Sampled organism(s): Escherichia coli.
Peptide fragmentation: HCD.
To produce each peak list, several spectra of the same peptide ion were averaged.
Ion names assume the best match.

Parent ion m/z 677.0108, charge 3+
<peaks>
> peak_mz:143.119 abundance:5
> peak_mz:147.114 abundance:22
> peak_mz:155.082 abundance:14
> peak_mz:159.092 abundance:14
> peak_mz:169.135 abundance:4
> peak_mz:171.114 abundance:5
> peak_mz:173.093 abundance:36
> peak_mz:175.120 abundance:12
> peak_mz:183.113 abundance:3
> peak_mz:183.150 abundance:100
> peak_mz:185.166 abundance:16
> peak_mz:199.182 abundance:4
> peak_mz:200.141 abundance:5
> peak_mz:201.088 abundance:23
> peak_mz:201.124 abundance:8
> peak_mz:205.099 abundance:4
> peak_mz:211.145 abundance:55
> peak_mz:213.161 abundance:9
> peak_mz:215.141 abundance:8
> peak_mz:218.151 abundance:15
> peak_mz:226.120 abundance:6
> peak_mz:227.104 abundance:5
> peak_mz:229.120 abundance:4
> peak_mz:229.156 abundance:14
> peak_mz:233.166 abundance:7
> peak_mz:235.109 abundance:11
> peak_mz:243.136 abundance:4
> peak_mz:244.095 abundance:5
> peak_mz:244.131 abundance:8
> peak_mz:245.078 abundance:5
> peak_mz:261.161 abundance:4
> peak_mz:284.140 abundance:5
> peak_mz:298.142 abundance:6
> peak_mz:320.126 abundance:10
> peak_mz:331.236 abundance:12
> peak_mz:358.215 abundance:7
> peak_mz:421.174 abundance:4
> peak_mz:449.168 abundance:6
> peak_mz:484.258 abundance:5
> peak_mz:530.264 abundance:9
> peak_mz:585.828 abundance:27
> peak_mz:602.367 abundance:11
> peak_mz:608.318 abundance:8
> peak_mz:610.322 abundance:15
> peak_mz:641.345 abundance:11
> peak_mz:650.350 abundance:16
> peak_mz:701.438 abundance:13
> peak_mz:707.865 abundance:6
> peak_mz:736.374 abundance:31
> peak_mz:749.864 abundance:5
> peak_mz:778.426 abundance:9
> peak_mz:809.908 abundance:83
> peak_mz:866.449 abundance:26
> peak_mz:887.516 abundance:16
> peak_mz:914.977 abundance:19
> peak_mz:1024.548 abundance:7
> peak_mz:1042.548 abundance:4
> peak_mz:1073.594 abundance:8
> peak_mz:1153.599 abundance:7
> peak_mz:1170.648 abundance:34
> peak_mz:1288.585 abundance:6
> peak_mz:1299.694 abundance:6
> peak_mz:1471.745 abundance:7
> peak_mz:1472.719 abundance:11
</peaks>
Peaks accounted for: {"147.114": "y1", "218.151": "y2", "331.236": "y3", "602.367": "y5", "701.438": "y6", "887.516": "y7", "1073.594": "y8", "1170.648": "y9", "585.828": "y9++", "1299.694": "y10", "650.350": "y10++", "707.865": "y11++", "1471.745": "y12", "736.374": "y12++", "809.908": "y13++", "866.449": "y14++", "914.977": "y15++", "610.322": "y15+++", "201.088": "b2", "298.142": "b3", "200.141": "y2-H2O", "201.124": "y2-NH3", "641.345": "y10-H2O++", "173.093": "a2", "183.150": "int. PL-CO", "205.099": "int. FG", "211.145": "int. PL", "227.104": "int. EP", "229.120": "int. DL", "233.166": "int. LF-CO", "245.078": "int. DE", "261.161": "int. LF", "284.140": "int. PW", "320.126": "int. FGD", "358.215": "int. PLF", "449.168": "int. FGDE", "530.264": "int. PLFGD", "159.092": "imm. W"}
Top hit: AEPLFGDEPWWVRDLAK 0.99
PTMs: none
Matched intensity: 78%
Source protein: Selenocysteine-specific elongation factor (selB, P14081)
Protein's organism: Escherichia coli
Residues the ladder does not order: A1-E2, R13-D14